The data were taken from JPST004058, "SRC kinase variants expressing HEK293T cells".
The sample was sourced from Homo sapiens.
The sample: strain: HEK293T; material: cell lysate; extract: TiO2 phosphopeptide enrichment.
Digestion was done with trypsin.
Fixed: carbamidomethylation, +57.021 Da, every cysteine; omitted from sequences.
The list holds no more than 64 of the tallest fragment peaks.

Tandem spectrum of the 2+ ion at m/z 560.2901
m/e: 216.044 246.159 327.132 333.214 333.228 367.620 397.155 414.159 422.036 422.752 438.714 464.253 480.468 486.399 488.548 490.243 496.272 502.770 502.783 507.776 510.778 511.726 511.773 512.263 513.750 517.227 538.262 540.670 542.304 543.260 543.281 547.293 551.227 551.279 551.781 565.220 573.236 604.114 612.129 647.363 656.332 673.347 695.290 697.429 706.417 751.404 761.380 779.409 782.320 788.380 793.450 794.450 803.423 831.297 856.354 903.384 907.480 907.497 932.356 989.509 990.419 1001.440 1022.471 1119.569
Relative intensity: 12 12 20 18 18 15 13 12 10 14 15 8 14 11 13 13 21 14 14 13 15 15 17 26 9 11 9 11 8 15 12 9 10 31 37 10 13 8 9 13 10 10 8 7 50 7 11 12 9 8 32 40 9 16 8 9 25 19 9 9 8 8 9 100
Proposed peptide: DPNSPLYSVK - 0.99
Modified residues: none | Formula: C50H78N12O17 | Calculated monoisotopic mass: 1118.5608 Da | Precursor error: +4.3 ppm | Intensity explained: 36% | Cleavages seen: 6 of 9 | Measured neutral mass: 1118.566 Da | Order taken from the database: P5-L6, S8-K10
Interpreted peaks: y3 (333.214), y4 (496.272), y6 (706.417), y7 (793.450), y8 (907.480), y9(2+) (502.770), b3 (327.132), b4 (414.159), precursor-H2O(2+) (551.279), precursor-NH3(2+) (551.781), precursor (1119.569)